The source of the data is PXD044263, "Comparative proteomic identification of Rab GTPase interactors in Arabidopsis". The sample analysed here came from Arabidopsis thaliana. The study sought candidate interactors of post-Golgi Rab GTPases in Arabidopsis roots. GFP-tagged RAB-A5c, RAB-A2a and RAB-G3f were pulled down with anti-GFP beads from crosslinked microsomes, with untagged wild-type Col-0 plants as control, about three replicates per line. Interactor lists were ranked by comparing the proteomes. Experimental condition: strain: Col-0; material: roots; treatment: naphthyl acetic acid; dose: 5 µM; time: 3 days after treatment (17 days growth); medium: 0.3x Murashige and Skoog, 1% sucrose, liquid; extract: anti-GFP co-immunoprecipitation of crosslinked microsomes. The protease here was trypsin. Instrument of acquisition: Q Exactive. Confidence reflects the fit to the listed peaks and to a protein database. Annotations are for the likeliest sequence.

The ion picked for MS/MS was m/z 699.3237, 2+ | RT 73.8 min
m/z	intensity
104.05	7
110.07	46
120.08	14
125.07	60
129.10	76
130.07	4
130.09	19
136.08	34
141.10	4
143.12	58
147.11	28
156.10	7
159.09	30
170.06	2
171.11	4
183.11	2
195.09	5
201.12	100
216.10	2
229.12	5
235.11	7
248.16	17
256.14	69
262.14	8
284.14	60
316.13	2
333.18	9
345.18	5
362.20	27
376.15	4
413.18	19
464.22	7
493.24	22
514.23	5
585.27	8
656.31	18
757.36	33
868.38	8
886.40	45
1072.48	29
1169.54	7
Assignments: y1 +K 147.11; y2 +T 248.16; y3 +N 362.20; y4 +M 493.24; y5 +Y 656.31; y6 +T 757.36; y7 +E 886.40; y8 +W 1072.48; y9 +P 1169.54; y9²⁺ 585.27; b2 +DI 229.12; y1-H2O 129.10; y1-NH3 130.09; y3-NH3 345.18; y7-H2O 868.38; a2 201.12; int(NT) 216.10; int(PW-CO) 256.14; int(PW) 284.14; int(WE) 316.13; int(PWE) 413.18; int(PWET) 514.23; immonium M 104.05; immonium Y 136.08; immonium W 159.09
Peptide candidates:
* DIPWETYMNTK - 99%
Mods: none; Molecular formula: C63H92N14O20S; Monoisotopic mass: 1396.6333 Da; Bond coverage: 9 of 10; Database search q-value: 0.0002; Residues whose order the peaks leave open: D1-I2